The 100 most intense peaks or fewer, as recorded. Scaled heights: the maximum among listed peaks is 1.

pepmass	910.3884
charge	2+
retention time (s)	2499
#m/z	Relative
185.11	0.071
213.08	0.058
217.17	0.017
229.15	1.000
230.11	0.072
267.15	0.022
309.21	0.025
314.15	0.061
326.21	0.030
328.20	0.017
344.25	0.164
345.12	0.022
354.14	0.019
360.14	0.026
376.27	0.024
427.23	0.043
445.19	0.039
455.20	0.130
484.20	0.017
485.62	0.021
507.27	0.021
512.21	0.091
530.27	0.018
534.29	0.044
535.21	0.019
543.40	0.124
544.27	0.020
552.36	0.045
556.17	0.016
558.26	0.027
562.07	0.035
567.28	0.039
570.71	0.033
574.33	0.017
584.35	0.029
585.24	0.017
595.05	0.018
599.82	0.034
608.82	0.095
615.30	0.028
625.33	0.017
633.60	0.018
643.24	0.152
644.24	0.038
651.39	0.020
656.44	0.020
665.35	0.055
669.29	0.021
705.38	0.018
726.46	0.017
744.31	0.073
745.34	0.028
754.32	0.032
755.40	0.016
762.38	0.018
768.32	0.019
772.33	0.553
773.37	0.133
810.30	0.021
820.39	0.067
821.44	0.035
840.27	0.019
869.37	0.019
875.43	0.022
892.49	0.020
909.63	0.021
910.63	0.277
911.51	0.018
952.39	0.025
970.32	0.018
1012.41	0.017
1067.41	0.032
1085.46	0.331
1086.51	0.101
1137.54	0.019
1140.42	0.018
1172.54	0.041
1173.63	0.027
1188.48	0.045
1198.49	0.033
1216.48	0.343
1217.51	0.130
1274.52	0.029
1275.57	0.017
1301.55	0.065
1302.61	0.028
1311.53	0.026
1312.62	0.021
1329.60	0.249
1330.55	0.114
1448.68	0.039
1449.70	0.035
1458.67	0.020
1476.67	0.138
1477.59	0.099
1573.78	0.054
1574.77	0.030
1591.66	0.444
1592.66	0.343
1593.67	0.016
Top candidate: GMEHGMEPTDMLFDPL
How sure: 99%
Modified residues: none; Chemical formula: C78H118N18O26S3; Error: -0.2 ppm; Backbone bonds with an ion: 10 of 15; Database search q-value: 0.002; Specificity: one end was not made by the enzyme; Order not fixed by the main ion series: G1-H4, T9-D10, P15-L16
Peak labels: y2+ 229.15 | y3-H2O+ 326.21 | y3+ 344.25 | a4+ 427.23 | b4+ 455.20 | b5+ 512.21 | b10++ 543.40 | b11++ 608.82 | a6+ 615.30 | b6+ 643.24 | b6+ M+1 644.24 | a7+ 744.31 | b7-H2O+ 754.32 | b7-H2O+ M+1 755.40 | b7+ 772.33 | b7+ M+1 773.37 | b8+ 869.37 | b9-H2O+ 952.39 | b10-H2O+ 1067.41 | b10+ 1085.46 | b10+ M+1 1086.51 | a11+ 1188.48 | b11-H2O+ 1198.49 | b11+ 1216.48 | b11+ M+1 1217.51 | a12+ 1301.55 | b12-H2O+ 1311.53 | b12-H2O+ M+1 1312.62 | b12+ 1329.60 | b12+ M+1 1330.55 | a13+ 1448.68 | b13-H2O+ 1458.67 | b13+ 1476.67 | b13+ M+1 1477.59 | b14-H2O+ 1573.78 | b14-H2O+ M+1 1574.77 | b14+ 1591.66 | b14+ M+1 1592.66

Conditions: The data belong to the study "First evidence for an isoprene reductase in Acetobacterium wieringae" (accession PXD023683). Enzyme: trypsin. These are HCD spectra acquired on Orbitrap Fusion Lumos. MS2 resolution: low (0.5 m/z tolerance).